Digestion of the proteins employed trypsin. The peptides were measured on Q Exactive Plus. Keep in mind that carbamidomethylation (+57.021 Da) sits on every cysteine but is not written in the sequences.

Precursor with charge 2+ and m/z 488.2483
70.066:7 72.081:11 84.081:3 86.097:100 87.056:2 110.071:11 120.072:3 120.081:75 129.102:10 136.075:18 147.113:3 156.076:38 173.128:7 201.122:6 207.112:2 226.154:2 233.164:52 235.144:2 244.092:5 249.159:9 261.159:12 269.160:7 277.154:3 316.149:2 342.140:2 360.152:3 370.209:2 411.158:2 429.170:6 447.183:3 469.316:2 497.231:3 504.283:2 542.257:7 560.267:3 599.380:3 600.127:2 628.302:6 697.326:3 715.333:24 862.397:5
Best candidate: LFSGSNTLH [99%]
Modifications: none; Molecular formula: C43H66N12O14; Monoisotopic mass: 974.4821 Da; Explained intensity: 73%; Bond coverage: 6 of 8; Specificity: one end was not made by the enzyme; Order not shown by the fragments: G4-N6
Fragment matches:
- 86.097: Imm-L/I
- 87.056: Imm-N
- 110.071: Imm-H
- 120.081: Imm-F
- 156.076: y(1)
- 233.164: a(2)
- 261.159: b(2)
- 269.160: y(2)
- 360.152: internal-GSNT
- 370.209: y(3)
- 628.302: y(6)
- 697.326: y(7)-H2O
- 715.333: y(7)
- 862.397: y(8)